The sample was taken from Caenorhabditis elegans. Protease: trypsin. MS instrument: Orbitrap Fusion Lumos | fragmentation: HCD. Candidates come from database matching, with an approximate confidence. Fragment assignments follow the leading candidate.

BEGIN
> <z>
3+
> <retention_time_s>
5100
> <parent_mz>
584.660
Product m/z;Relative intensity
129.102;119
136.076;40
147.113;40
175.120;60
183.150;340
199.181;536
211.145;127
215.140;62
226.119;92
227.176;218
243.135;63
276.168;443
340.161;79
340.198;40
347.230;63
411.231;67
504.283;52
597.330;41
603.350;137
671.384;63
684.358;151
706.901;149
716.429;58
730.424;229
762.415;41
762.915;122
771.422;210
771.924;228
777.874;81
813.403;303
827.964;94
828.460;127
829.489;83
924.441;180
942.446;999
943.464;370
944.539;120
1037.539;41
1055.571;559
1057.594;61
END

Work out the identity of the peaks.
{"y1": 175.120, "a2": 183.150, "b2": 211.145, "y2": 276.168, "PNQ internal": 340.161, "b7-H2O^2+": 340.198, "y4": 504.283, "y5": 603.350, "y12^2+": 671.384, "y13^2+": 706.901, "y6": 716.429, "y14-H2O^2+": 762.415, "y14-NH3^2+": 762.915, "y14^2+": 771.422, "y14^2+ M+1": 771.924, "y15^2+": 827.964, "y15^2+ M+1": 828.460}

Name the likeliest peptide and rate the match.
PLEAGTKPNQIVLDTR
Assignment confidence: near certain
Alternatives: none found

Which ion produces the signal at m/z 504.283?
Assignment for m/z 504.283: y4, i.e. the last 4 residues (LDTR), charge 1+.

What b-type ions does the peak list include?
b2.